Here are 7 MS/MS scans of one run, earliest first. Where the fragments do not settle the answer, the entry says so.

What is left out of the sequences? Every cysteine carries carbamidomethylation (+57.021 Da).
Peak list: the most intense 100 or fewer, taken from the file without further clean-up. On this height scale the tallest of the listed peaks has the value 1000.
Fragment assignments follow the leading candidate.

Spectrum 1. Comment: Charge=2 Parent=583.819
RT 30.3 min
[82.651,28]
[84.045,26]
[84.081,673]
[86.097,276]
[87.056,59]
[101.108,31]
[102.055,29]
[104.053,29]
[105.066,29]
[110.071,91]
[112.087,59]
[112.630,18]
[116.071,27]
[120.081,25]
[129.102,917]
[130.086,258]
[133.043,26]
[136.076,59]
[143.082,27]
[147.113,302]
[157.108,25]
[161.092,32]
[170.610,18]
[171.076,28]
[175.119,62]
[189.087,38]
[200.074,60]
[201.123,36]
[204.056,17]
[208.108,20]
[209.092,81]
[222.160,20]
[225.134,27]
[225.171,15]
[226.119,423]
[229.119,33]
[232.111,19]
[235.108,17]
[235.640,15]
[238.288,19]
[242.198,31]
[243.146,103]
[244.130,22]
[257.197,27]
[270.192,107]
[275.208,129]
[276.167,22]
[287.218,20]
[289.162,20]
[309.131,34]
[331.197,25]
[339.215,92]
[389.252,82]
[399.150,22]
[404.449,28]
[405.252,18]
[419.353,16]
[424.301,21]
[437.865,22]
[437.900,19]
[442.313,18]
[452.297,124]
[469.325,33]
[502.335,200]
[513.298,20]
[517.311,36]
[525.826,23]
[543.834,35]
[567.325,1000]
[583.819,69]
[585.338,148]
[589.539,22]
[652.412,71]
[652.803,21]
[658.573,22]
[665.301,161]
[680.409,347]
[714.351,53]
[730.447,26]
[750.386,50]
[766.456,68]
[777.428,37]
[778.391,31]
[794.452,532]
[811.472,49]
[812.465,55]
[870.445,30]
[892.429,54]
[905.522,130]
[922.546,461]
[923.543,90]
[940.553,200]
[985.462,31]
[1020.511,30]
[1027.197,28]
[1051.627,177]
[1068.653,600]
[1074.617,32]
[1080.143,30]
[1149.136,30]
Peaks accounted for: -
Assignment: unidentified

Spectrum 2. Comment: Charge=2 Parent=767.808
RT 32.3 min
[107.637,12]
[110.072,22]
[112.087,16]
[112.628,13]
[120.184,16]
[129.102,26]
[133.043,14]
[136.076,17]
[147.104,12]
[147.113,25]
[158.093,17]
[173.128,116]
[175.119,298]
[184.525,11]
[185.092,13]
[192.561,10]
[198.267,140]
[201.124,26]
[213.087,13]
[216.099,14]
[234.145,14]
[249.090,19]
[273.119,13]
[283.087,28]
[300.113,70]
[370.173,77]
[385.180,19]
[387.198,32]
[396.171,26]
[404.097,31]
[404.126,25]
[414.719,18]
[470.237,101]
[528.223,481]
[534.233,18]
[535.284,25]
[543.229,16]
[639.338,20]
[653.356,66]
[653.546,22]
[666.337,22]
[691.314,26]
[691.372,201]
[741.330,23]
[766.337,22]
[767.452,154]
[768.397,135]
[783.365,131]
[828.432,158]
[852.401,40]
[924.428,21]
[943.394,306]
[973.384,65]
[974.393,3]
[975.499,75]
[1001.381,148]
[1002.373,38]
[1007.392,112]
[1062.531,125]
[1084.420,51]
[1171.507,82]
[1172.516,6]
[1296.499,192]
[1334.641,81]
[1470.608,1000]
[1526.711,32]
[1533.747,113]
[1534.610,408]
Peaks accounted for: -
Assignment: no peptide assigned

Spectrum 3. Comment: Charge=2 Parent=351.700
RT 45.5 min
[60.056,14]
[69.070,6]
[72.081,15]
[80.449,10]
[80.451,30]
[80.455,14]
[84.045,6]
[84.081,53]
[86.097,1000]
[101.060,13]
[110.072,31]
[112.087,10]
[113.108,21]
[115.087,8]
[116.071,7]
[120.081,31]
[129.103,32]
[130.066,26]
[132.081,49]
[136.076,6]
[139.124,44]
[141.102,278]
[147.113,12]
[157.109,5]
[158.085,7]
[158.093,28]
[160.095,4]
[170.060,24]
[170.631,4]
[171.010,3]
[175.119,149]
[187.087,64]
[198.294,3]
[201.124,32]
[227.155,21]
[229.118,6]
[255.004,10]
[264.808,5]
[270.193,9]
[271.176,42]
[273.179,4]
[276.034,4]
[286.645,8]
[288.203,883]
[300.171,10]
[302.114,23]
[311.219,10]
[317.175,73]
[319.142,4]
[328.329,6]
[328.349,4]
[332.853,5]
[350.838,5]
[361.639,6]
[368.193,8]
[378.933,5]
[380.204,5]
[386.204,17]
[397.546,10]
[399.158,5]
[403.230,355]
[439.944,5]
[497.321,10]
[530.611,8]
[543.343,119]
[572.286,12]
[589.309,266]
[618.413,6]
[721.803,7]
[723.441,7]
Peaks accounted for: -
Assignment: not identified

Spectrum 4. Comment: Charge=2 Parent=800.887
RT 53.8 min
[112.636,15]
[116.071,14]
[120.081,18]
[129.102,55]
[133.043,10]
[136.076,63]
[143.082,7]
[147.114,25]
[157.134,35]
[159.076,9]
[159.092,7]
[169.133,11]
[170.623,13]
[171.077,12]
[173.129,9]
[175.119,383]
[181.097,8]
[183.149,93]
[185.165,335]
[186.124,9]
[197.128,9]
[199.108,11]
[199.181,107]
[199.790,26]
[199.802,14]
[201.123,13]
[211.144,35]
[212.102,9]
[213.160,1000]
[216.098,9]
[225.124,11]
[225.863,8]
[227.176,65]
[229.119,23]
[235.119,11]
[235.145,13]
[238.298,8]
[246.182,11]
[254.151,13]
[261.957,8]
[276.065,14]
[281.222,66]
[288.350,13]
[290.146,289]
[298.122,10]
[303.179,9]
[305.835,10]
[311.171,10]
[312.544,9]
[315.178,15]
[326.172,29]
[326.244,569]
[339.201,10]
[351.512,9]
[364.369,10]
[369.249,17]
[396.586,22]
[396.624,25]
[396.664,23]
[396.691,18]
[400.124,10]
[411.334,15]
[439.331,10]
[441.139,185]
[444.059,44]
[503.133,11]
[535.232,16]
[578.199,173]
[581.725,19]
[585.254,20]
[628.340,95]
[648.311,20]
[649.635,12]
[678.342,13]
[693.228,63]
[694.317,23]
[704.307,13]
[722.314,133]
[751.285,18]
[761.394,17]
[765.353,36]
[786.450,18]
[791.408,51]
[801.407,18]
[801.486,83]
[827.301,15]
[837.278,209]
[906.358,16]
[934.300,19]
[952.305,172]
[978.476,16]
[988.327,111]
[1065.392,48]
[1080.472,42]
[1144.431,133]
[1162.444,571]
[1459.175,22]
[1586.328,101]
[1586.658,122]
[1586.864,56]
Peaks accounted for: -
Assignment: no peptide assigned

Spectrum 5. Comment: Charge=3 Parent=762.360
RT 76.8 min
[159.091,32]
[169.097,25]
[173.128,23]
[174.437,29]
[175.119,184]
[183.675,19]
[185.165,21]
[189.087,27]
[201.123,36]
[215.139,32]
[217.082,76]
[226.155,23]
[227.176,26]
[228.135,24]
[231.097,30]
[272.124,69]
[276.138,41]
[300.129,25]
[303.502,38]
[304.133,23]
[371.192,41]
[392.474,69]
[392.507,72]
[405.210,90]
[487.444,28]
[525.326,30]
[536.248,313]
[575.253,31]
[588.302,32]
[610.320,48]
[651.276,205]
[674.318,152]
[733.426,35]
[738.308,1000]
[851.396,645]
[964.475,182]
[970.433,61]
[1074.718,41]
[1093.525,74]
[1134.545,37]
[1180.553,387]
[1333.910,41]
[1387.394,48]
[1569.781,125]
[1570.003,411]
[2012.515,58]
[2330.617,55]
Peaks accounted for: -
Assignment: unidentified

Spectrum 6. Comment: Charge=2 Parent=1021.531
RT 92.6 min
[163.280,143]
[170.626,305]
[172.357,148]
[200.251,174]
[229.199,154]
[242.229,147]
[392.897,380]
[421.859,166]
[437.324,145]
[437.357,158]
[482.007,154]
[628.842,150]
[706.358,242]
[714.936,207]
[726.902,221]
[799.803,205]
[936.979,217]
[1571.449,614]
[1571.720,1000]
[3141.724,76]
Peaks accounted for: -
Assignment: unidentified

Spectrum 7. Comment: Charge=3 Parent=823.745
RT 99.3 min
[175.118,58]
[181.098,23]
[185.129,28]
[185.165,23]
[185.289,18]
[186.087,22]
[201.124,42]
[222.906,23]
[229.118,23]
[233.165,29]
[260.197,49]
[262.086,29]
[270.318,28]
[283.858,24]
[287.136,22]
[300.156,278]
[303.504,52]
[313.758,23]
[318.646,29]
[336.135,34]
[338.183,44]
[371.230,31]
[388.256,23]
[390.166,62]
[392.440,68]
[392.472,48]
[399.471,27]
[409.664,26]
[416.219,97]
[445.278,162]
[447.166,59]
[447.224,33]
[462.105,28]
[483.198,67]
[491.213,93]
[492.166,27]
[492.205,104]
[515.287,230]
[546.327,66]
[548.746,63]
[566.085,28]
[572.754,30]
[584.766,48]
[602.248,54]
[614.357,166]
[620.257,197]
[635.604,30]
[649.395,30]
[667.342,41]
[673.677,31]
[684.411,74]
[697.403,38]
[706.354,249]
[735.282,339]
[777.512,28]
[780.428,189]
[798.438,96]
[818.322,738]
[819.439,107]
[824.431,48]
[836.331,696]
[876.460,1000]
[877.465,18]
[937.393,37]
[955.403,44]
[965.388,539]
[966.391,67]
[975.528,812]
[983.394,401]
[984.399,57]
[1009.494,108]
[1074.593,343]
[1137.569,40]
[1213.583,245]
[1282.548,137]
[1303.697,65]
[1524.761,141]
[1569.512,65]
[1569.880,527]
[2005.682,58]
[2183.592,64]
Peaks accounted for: -
Assignment: unknown

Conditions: organism=Schistosoma mansoni. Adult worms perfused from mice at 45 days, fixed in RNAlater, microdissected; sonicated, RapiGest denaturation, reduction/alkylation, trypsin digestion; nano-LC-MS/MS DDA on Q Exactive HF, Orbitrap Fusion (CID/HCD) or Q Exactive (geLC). Experimental condition: material: esophageal fragment; time: adult, 45 days after mouse infection. The peptides result from digestion with trypsin.